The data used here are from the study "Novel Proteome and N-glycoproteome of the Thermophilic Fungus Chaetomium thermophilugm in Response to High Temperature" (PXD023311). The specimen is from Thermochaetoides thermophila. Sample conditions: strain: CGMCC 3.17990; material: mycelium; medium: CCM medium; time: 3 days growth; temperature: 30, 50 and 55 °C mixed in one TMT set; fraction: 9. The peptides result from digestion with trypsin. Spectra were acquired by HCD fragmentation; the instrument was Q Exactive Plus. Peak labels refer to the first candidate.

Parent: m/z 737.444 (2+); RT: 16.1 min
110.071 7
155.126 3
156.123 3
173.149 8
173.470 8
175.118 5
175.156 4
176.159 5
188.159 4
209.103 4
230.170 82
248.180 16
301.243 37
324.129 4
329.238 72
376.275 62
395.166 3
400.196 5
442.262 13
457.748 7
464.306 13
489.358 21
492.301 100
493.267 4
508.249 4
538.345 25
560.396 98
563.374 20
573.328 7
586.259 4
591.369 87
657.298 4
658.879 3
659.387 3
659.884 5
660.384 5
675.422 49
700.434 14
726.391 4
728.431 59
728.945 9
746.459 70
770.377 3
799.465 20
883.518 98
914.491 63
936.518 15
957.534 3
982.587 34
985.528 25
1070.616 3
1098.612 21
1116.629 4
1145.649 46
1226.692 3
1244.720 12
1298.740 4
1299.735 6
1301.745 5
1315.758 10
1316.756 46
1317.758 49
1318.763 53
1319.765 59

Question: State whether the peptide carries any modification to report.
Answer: Yes, record a TMT 6/10/11-plex tag on the N-terminus and a TMT 6/10/11-plex tag on K9.

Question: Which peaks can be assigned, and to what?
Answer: 376.275 is y1; 489.358 is y2; 560.396 is y3; 675.422 is y4; 746.459 is y5; 883.518 is y6; 442.262 is y6++; 982.587 is y7; 1145.649 is y8; 573.328 is y8++; 329.238 is b1; 492.301 is b2; 591.369 is b3; 728.431 is b4; 799.465 is b5; 914.491 is b6; 457.748 is b6++; 985.528 is b7; 493.267 is b7++; 1098.612 is b8; 301.243 is a1; 464.306 is a2; 563.374 is a3; 700.434 is a4; 957.534 is a7; 1070.616 is a8; 209.103 is internal-HA; 324.129 is internal-HAD; 395.166 is internal-HADA; 400.196 is internal-YVH; 110.071 is Imm-H; 230.170 is tag ion

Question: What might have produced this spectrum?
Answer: [TMT6plex]-VYVHADAIK[TMT6plex] (confidence 0.99)

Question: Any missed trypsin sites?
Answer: It has none.

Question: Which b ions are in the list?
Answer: b1, b2, b3, b4, b5, b6, b7 and b8.

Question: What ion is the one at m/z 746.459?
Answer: m/z 746.459 represents y5, namely the last 5 residues (ADAIK), charge 1+.

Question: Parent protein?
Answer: alpha-amylase (CTHT_0020660, G0S3D9, Chaetomium thermophilum), residues 484 to 492.